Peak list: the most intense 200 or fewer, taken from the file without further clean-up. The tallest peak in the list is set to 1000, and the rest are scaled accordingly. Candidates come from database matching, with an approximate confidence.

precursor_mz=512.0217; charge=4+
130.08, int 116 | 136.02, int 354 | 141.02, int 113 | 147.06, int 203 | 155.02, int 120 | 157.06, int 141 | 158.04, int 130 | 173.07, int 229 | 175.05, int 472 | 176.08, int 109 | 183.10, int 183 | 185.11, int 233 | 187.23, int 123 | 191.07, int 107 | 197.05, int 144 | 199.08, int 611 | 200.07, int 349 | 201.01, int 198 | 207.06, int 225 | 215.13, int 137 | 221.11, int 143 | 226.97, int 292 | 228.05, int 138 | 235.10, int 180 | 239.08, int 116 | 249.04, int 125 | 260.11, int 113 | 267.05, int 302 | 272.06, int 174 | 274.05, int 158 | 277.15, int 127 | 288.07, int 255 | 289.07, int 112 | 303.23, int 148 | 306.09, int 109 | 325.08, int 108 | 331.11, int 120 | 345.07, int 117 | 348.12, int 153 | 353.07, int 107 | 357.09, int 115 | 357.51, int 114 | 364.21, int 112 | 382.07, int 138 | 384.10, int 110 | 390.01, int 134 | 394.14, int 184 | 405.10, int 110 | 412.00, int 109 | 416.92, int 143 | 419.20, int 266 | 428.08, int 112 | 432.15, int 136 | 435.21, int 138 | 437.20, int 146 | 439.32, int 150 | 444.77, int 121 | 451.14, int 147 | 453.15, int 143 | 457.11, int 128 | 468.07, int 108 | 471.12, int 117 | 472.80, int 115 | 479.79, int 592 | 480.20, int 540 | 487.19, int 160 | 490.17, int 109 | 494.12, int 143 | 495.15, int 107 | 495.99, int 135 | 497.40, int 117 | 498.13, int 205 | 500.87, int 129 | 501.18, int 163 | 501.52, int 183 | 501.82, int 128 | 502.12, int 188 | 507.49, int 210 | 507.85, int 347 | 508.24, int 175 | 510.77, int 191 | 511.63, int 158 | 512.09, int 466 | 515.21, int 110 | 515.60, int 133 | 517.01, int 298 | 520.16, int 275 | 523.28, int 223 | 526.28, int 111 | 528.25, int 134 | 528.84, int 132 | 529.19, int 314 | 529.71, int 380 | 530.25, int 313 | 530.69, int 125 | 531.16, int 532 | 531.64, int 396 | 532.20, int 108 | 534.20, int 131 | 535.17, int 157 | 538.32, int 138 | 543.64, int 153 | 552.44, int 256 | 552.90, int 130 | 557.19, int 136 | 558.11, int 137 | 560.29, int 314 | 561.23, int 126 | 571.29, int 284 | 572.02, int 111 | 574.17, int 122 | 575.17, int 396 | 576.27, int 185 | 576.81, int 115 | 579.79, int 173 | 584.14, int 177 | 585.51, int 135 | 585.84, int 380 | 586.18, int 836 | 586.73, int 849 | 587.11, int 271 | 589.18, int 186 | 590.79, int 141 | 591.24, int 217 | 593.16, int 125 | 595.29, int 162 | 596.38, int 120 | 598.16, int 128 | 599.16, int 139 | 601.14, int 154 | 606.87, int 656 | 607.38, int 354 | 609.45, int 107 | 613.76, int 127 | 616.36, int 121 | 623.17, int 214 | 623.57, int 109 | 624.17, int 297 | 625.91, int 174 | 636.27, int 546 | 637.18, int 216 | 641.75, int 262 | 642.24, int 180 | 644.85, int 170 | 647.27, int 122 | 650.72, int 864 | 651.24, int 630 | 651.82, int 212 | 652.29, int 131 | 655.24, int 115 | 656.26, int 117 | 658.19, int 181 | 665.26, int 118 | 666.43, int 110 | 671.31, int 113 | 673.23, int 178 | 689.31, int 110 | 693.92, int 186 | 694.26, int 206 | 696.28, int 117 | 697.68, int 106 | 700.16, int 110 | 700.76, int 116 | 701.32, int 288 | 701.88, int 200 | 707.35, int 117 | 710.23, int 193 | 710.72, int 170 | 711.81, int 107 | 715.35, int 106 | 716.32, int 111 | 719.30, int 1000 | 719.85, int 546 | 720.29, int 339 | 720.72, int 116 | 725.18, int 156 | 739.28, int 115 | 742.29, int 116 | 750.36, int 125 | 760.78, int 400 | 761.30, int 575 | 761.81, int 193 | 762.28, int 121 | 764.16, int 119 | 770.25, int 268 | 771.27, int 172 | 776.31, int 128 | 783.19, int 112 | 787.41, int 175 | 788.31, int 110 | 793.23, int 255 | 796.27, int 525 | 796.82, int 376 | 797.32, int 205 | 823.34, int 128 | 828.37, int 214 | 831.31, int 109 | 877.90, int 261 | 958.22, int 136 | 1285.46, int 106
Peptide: ILYAM[Oxidation]HELGLTPDRPFR
Certainty: uncertain, 50%
Competing matches: IIYAM[Oxidation]HELGLTPDRPFR (uncertain, 50%)
These differ only by I and L, which have the same mass.
Ions assigned, assuming the first:
719.30  y12^2
650.72  y11^2
586.73  y10^2
199.08  a2
480.20  y12^3
175.05  y1
575.17  y4
529.71  y9^2
136.02  Y immonium
507.85  parent-H2O^4
529.19  y13^3
419.20  y3
576.27  y4 13C
501.52  y8^2
787.41  y6
788.31  y6 13C

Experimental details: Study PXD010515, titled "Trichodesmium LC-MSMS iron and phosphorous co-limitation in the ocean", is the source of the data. This one is from Trichodesmium erythraeum IMS101. The sample: strain: IMS101. Digestion of the proteins employed trypsin. Spectra from Orbitrap Fusion. Fragment m/z values are accurate only to about 0.5.